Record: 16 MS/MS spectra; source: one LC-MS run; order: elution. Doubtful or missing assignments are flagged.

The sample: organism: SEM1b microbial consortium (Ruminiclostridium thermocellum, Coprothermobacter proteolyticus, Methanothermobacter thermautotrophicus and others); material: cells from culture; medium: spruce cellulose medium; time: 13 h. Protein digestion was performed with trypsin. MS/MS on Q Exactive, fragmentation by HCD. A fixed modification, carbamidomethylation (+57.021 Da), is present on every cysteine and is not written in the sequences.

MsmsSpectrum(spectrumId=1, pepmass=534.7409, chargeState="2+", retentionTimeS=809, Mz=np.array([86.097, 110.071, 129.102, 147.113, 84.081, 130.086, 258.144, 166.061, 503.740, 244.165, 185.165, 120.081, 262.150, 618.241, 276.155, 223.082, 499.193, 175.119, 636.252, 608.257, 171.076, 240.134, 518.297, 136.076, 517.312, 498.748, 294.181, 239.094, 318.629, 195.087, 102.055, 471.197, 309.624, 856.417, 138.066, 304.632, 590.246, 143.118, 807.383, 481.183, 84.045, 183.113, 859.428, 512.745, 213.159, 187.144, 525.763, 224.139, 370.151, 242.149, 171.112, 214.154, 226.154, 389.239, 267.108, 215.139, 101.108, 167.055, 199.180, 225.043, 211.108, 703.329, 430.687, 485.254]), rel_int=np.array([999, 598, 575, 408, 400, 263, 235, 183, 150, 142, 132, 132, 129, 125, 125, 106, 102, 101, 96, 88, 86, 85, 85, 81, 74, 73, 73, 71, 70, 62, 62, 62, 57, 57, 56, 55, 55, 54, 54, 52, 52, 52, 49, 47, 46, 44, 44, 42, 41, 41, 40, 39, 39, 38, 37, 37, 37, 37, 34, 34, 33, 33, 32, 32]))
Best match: none found

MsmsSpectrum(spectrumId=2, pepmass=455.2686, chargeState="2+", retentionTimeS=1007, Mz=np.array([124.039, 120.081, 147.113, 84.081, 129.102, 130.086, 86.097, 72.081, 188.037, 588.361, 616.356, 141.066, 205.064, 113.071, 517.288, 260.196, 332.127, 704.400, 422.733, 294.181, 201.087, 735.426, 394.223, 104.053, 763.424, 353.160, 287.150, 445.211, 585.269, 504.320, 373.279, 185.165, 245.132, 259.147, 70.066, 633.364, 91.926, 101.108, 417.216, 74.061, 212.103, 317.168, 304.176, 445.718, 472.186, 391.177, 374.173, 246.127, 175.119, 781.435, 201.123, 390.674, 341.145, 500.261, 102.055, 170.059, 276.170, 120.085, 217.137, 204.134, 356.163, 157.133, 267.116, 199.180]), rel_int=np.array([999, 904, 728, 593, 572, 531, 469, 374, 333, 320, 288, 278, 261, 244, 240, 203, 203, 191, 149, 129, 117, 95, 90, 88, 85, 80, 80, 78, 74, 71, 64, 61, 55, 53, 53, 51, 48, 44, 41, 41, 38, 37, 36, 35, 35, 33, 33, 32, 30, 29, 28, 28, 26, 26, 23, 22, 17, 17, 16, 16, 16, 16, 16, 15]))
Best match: FRVNVFK (low)
Annotated peaks:
m/z 120.081: imm. F
m/z 147.113: y1
m/z 84.081: imm. K-NH3
m/z 129.102: y1-H2O
m/z 130.086: y1-NH3
m/z 72.081: imm. V
m/z 588.361: a5
m/z 616.356: b5
m/z 517.288: b4
m/z 294.181: y2
m/z 735.426: a6
m/z 763.424: b6
m/z 287.150: b2-NH3
m/z 259.147: b4²⁺
m/z 101.108: imm. K
m/z 304.176: b2
m/z 500.261: b4-NH3
m/z 276.170: y2-H2O

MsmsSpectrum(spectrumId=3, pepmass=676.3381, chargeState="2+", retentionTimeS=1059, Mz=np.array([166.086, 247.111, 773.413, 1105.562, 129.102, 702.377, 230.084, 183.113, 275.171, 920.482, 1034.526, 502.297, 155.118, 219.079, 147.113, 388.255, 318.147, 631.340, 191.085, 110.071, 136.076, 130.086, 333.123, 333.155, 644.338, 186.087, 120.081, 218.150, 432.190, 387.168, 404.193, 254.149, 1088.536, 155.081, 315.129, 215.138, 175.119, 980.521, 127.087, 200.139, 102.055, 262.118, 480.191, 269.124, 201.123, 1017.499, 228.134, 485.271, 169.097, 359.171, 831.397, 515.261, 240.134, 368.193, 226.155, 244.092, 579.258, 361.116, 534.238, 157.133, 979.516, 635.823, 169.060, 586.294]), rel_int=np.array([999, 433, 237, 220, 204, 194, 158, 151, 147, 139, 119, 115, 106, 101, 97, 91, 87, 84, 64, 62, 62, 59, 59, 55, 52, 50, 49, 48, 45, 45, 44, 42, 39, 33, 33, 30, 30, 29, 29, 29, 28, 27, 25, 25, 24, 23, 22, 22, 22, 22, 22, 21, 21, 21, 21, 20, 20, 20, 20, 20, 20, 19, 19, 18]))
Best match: M[Oxidation]ANVFDILQER (low)
Annotated peaks:
m/z 773.413: y6
m/z 920.482: y7
m/z 219.079: b2
m/z 191.085: a2
m/z 333.123: b3
m/z 644.338: parent-CH4SO²⁺
m/z 120.081: imm. F
m/z 432.190: b4
m/z 404.193: a4
m/z 155.081: b2-CH4SO
m/z 175.119: y1
m/z 102.055: imm. E
m/z 269.124: b3-CH4SO
m/z 515.261: b5-CH4SO
m/z 368.193: b4-CH4SO
m/z 579.258: b5

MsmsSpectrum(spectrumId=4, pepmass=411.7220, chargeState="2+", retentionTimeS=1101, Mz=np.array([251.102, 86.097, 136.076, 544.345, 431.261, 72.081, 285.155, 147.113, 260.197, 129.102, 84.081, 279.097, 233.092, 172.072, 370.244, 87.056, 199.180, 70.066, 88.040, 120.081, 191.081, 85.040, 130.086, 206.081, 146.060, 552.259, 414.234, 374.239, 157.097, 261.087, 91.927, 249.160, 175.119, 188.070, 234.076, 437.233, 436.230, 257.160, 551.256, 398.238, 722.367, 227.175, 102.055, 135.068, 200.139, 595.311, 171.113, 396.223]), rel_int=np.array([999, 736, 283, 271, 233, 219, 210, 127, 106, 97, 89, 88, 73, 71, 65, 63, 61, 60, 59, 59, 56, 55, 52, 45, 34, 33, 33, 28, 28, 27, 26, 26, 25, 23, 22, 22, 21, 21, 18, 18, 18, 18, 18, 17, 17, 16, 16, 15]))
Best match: DYLGNLK (high)
PTMs: none
Monoisotopic mass: 821.4283 Da
Share of listed intensity explained: 76%
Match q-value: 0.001
Taxon: Acetivibrio thermocellus
Order not shown by the fragments: D1-Y2
Annotated peaks:
m/z 251.102: a2
m/z 86.097: imm. L/I
m/z 136.076: imm. Y
m/z 544.345: y5
m/z 431.261: y4
m/z 285.155: internal LGN
m/z 147.113: y1
m/z 260.197: y2
m/z 129.102: y1-H2O
m/z 84.081: imm. K-NH3
m/z 279.097: b2
m/z 172.072: internal GN
m/z 87.056: imm. N
m/z 88.040: a1
m/z 130.086: y1-NH3
m/z 414.234: y4-NH3
m/z 374.239: y3
m/z 261.087: b2-H2O
m/z 398.238: internal LGNL
m/z 171.113: internal LG

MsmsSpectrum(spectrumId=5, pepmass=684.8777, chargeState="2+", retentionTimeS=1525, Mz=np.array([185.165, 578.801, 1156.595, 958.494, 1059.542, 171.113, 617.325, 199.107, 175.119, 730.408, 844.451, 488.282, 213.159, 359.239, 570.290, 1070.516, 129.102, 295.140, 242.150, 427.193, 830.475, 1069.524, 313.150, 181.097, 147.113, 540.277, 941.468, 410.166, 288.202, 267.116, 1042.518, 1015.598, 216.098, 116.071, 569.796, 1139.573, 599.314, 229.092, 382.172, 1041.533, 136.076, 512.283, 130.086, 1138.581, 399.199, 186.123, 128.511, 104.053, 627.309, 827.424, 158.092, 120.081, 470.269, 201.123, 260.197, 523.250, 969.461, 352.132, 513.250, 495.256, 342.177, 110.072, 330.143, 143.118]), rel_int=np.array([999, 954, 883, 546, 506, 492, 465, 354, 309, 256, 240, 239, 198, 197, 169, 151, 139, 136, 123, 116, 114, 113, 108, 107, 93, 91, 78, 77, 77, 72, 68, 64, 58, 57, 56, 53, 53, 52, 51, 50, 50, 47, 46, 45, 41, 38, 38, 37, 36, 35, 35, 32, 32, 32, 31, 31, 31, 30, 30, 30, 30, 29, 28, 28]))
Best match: unidentified

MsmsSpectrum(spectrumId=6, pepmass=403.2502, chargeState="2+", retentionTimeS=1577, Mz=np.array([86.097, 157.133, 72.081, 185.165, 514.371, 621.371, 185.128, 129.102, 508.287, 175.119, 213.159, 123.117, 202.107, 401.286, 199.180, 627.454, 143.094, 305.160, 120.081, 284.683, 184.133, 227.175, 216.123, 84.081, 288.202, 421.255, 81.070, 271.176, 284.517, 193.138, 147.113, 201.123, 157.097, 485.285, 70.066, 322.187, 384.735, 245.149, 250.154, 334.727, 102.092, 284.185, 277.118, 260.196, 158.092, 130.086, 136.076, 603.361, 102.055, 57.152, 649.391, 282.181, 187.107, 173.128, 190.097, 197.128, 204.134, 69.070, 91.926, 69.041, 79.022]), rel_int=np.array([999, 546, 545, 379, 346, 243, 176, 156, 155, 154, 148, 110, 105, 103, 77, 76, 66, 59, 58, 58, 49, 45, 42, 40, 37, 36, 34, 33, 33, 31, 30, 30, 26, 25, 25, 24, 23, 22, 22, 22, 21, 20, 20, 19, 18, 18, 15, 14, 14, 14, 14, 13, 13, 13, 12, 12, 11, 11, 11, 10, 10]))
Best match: AILSVFR (moderate)
Annotated peaks:
m/z 86.097: imm. L/I
m/z 157.133: a2
m/z 72.081: imm. V
m/z 621.371: y5
m/z 185.128: b2
m/z 508.287: y4
m/z 175.119: y1
m/z 199.180: internal IL-CO
m/z 305.160: y2-NH3
m/z 120.081: imm. F
m/z 227.175: internal IL
m/z 421.255: y3
m/z 201.123: internal LS
m/z 322.187: y2
m/z 158.092: y1-NH3
m/z 603.361: y5-H2O
m/z 187.107: internal SV
m/z 173.128: internal LS-CO

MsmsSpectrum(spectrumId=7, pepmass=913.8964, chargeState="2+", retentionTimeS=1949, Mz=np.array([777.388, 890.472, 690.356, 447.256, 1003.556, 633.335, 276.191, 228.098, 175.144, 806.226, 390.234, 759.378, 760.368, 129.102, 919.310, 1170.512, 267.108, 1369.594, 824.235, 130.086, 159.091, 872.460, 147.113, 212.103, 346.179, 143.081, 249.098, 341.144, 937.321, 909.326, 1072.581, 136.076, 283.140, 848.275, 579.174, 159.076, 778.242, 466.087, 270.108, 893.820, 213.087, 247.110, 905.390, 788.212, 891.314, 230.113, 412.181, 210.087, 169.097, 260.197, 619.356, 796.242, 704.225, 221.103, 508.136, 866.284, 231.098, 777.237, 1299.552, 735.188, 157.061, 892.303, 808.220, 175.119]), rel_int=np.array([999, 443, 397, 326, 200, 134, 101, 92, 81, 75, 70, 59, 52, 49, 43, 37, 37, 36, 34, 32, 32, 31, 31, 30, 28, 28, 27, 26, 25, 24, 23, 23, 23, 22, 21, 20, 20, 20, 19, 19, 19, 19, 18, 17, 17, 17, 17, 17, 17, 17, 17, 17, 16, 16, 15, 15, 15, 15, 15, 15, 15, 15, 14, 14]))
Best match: no confident match

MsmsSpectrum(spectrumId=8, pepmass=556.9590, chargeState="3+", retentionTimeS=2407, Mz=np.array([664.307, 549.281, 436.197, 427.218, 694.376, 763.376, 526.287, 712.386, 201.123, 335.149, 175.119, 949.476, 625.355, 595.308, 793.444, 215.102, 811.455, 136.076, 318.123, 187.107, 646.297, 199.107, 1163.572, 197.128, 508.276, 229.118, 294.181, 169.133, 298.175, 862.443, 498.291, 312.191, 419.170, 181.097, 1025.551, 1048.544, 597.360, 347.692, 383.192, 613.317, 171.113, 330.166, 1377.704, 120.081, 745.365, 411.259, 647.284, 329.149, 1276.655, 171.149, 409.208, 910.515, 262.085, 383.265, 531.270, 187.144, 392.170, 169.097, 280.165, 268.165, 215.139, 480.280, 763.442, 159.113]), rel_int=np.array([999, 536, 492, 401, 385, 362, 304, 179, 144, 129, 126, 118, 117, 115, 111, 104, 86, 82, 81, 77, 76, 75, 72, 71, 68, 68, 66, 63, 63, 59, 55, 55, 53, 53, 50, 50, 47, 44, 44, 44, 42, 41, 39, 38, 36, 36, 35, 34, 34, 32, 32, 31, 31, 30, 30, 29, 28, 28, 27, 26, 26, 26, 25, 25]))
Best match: unknown

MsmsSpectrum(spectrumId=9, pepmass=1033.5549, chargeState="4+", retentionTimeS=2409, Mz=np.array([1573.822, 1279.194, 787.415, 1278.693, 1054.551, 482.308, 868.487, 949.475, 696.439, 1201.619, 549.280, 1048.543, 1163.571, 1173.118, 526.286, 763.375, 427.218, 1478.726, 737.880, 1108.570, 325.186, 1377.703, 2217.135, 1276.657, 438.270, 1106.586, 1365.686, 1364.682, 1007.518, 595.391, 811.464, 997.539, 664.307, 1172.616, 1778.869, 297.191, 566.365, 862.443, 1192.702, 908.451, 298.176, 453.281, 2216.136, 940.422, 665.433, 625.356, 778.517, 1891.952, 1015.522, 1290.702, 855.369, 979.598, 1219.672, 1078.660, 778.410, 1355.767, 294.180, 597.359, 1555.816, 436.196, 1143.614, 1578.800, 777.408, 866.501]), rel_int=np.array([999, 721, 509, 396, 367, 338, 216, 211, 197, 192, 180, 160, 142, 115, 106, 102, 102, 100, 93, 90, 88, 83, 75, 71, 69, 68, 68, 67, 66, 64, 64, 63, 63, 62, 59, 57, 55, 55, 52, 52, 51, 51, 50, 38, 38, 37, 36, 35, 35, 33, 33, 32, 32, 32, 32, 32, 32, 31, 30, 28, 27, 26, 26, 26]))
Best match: no reliable match

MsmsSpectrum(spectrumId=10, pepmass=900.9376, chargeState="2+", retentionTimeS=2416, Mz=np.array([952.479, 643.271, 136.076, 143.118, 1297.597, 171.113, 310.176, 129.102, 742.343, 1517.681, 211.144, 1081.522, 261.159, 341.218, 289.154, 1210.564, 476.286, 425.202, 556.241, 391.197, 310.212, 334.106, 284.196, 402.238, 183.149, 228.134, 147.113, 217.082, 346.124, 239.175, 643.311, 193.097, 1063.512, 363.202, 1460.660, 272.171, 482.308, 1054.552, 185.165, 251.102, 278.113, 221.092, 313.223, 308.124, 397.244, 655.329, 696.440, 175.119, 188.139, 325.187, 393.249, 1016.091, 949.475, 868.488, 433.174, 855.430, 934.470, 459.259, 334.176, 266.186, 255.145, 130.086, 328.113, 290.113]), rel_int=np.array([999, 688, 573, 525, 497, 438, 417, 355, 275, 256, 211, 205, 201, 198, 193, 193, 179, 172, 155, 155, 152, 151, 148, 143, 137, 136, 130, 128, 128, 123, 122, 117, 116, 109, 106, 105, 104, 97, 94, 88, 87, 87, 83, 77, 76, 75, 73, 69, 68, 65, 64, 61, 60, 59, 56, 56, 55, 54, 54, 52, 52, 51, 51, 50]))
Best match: GVLGYTEEPLVSM[Oxidation]DFK (very high)
PTMs: oxidation on M13
Monoisotopic mass: 1799.8652 Da
Share of listed intensity explained: 39%
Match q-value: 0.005
Taxon: Tepidanaerobacter acetatoxydans
Order not shown by the fragments: G1-T6, M13-F15
Annotated peaks:
m/z 952.479: y8
m/z 643.271: y5
m/z 136.076: imm. Y
m/z 129.102: a2
m/z 742.343: y6
m/z 1081.522: y9
m/z 1210.564: y10
m/z 556.241: y4
m/z 391.197: y3-H2O
m/z 310.212: internal PLV
m/z 147.113: y1
m/z 1063.512: y9-H2O
m/z 397.244: internal PLVS
m/z 855.430: y7
m/z 934.470: y8-H2O
m/z 334.176: internal LGY
m/z 130.086: y1-NH3

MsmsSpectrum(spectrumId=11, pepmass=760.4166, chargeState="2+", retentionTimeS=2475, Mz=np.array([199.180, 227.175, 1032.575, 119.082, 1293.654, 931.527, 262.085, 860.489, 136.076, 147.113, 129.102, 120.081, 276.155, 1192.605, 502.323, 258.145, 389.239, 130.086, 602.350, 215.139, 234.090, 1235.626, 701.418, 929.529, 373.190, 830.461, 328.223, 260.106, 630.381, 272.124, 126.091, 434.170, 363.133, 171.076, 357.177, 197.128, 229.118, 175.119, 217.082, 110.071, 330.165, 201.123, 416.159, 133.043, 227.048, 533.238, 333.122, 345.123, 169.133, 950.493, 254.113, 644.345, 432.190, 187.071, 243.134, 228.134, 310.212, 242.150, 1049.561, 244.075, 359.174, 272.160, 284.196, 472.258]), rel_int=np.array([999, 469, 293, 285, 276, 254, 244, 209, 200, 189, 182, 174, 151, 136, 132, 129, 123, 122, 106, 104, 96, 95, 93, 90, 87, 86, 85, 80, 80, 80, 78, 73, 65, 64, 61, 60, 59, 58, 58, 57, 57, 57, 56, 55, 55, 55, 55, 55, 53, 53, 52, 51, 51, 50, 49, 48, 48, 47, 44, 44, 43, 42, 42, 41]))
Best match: not identified

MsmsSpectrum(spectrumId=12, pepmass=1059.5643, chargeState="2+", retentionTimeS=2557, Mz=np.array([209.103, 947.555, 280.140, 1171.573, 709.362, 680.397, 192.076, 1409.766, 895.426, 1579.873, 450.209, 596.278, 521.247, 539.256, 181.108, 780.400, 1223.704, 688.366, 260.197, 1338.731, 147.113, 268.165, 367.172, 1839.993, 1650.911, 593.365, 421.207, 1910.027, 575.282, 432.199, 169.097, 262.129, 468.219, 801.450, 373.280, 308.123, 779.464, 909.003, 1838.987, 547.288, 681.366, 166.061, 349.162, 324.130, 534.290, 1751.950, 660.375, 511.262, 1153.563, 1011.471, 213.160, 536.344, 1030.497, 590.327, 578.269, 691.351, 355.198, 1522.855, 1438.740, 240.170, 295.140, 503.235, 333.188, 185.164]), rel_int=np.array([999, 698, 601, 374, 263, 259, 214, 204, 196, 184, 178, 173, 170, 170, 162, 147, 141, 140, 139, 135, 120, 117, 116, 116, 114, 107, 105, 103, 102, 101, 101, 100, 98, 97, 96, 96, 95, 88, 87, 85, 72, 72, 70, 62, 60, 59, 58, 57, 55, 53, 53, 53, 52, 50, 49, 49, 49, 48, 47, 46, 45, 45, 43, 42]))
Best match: unknown

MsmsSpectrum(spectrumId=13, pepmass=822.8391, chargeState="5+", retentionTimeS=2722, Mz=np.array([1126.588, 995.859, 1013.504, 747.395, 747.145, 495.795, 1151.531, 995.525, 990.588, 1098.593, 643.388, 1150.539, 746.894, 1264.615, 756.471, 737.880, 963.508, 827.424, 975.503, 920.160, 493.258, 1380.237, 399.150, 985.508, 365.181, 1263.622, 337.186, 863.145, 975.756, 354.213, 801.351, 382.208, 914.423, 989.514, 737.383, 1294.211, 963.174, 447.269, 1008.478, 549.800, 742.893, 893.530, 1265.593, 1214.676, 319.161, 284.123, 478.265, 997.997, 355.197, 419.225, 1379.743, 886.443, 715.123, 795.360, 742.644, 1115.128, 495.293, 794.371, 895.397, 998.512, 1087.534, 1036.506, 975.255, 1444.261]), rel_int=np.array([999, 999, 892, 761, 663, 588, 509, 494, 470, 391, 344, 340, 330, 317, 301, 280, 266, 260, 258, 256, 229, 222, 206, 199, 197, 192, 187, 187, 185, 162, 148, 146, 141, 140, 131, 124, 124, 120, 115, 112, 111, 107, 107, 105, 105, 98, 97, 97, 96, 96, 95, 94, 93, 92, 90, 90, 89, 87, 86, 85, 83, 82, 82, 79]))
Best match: not identified

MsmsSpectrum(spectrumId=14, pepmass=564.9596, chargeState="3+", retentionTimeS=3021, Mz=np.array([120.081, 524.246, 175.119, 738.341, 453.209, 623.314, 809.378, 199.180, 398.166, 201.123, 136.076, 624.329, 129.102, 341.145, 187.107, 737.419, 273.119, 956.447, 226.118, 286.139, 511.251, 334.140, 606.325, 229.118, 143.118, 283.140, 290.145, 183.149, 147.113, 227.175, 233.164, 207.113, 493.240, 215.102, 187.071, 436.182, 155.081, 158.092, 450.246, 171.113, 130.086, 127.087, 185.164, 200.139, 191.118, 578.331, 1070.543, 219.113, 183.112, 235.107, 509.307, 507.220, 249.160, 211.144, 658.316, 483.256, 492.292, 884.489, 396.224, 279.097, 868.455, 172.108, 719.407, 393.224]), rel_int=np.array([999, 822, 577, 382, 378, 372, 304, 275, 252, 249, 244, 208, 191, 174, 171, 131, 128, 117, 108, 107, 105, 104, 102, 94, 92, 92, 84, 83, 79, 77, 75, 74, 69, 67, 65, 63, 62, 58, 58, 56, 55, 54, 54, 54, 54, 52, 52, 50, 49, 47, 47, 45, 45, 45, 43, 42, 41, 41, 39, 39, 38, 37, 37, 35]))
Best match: none found

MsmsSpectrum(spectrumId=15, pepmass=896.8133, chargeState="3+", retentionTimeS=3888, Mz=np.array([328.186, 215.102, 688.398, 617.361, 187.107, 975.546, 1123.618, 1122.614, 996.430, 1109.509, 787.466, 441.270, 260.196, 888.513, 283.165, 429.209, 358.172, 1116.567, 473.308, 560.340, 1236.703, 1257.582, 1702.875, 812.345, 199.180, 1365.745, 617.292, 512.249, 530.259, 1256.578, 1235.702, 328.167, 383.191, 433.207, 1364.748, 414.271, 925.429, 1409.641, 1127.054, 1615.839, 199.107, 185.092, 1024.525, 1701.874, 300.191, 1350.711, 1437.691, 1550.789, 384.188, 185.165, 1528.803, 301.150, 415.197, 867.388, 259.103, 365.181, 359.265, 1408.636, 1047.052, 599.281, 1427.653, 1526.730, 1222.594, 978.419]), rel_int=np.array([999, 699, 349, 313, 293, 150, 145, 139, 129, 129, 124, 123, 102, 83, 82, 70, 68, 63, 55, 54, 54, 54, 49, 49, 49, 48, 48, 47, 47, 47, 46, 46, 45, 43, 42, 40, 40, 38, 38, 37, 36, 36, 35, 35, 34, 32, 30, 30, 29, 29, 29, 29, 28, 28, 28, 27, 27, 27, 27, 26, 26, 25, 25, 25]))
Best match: none found

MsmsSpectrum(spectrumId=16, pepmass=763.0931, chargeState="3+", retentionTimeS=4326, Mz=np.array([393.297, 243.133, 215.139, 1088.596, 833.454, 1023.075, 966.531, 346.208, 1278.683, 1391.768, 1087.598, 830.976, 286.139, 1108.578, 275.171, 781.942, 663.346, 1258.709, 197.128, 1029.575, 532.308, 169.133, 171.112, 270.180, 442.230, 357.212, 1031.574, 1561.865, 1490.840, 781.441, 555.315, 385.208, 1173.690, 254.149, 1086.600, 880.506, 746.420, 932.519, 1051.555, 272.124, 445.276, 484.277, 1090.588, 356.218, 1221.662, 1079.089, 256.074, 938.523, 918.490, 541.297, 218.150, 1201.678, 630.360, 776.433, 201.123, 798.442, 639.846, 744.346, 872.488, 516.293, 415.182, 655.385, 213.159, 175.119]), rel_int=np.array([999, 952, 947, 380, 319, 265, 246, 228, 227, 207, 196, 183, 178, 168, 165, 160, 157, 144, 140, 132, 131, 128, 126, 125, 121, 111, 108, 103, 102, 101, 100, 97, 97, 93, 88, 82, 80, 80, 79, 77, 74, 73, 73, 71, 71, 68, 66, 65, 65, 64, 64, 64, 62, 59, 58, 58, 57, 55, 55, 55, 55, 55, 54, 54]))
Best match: unidentified